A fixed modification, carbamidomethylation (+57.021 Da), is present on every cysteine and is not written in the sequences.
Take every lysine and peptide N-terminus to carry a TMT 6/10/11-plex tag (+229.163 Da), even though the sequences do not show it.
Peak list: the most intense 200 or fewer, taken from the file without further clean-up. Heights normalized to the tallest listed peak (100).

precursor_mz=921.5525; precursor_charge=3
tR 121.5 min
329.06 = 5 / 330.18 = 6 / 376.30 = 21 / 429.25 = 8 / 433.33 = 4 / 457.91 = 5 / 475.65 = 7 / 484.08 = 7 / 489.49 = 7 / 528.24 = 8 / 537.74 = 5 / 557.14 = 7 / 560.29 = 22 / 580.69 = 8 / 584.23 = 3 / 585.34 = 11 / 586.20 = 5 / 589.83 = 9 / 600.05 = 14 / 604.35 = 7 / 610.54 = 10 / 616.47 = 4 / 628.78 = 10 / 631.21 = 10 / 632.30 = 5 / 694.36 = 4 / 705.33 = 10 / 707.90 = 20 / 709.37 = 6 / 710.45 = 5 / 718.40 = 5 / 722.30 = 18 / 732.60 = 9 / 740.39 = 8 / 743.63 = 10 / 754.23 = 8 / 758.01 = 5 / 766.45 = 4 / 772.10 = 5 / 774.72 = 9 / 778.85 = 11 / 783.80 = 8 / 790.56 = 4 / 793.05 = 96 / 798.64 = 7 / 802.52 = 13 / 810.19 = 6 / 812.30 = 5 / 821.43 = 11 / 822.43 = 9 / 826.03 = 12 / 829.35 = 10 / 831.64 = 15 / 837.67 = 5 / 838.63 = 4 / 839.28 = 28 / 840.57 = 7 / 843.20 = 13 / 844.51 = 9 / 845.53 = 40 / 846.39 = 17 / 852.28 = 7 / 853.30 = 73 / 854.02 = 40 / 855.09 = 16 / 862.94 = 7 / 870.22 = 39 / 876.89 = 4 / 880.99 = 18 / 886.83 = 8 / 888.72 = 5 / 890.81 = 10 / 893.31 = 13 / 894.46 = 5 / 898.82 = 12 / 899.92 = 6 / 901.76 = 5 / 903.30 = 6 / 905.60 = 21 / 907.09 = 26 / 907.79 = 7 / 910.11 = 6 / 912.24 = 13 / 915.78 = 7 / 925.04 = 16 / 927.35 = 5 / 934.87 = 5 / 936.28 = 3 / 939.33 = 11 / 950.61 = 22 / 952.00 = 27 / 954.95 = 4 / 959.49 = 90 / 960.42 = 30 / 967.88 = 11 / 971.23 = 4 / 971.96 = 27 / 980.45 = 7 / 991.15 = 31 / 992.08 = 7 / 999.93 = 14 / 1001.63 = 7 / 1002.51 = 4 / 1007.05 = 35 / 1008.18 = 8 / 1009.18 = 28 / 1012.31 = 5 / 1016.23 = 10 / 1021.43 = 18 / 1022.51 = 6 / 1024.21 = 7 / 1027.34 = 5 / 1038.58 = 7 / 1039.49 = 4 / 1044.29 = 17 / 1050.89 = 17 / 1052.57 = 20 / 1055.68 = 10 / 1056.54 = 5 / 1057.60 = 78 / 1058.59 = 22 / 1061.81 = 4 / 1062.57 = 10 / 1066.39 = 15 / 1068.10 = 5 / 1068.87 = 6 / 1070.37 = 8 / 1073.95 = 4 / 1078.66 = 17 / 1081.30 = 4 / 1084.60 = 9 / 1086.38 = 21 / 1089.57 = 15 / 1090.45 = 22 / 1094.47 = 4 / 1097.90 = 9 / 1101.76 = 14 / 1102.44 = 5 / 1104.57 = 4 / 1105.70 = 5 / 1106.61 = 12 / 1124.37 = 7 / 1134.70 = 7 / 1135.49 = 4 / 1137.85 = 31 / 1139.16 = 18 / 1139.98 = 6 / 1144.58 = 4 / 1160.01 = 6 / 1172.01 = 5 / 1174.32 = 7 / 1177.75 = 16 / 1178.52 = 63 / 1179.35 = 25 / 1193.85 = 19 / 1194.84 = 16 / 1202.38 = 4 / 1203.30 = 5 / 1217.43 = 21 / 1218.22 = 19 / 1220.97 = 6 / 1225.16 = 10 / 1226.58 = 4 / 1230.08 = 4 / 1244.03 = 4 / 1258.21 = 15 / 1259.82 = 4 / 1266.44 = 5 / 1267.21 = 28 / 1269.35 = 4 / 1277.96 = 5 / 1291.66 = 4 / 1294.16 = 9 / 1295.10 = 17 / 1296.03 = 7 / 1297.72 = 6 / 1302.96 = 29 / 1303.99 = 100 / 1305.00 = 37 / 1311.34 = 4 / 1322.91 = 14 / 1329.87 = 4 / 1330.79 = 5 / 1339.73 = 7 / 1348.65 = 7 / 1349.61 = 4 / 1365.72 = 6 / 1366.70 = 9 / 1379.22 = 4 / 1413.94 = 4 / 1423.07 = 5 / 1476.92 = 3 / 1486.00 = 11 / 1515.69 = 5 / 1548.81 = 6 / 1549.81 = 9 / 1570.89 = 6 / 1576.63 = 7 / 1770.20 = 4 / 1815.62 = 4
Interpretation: QQVHVELDVAKPDLTAALK, 0.99
Modified residues: only the fixed ones
Calculated monoisotopic mass: 2761.6311 Da
Cleavages seen: 16 of 18
Taxon: Homo sapiens
Observed mass: 2761.636 Da
Peak identities:
793.05	y11++
959.49	b13++
1057.60	y8
853.30	b11++
1178.52	b8
845.53	y6
1007.05	b14-H2O++
1137.85	b17++
971.96	y14++
907.09	y13++
1179.35	b8 isotope
950.61	b6 or b13-H2O++
1058.59	y8 isotope
560.29	y3
376.30	y1
707.90	y9++
1139.16	y17++
722.30	b4
1021.43	y15++
846.39	y6 isotope
1089.57	y16++
821.43	b5
1486.00	y10
585.34	b3
1016.23	b14++
743.63	y10++
705.33	b4-NH3
631.21	y4
732.60	y5
589.83	b8++
1348.65	b10
330.18	a1
1203.30	y18++
586.20	b3 isotope
632.30	y4 isotope
1349.61	b10 isotope

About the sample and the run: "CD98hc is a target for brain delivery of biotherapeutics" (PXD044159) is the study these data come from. Source species: Homo sapiens. Enzyme used for proteolysis: trypsin. Note that the data were acquired on Orbitrap Fusion with CID fragmentation. Fragment m/z values are accurate only to about 0.5.